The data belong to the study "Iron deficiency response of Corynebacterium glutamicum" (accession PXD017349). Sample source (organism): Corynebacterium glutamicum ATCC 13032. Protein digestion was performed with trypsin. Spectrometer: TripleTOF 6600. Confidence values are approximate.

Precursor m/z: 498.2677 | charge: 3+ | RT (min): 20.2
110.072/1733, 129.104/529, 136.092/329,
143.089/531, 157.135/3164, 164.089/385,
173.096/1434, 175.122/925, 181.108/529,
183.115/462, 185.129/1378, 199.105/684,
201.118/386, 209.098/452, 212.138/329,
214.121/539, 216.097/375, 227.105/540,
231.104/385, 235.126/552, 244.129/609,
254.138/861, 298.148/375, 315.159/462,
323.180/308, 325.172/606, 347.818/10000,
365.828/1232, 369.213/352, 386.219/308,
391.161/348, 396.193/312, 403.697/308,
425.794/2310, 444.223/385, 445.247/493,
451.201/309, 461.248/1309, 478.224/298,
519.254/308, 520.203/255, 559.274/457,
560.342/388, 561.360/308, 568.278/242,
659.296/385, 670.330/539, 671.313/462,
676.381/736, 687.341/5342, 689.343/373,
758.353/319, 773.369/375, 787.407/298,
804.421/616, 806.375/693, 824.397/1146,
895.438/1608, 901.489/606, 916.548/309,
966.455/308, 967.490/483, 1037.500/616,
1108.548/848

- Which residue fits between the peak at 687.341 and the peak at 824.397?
  The peaks are 137.056 apart, matching histidine (H) with residue mass 137.059.

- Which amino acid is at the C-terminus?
  Arginine (R)

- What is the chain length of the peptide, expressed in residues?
  The peptide is 15 residues long.

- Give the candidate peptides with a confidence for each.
  AIVTAAAAHPEASQR, 99%

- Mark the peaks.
  175.122  y1
461.248  y4
687.341  y6
824.397  y7
895.438  y8
1037.500  y10
519.254  y10²⁺
1108.548  y11
185.129  b2
444.223  y4-NH3
806.375  y7-H2O
403.697  y7-H2O²⁺
157.135  a2
244.129  internal TAA
110.072  immonium H

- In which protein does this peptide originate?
  Cation transport ATPases (Cgl2962, Q8NLI0), residues 445 to 459.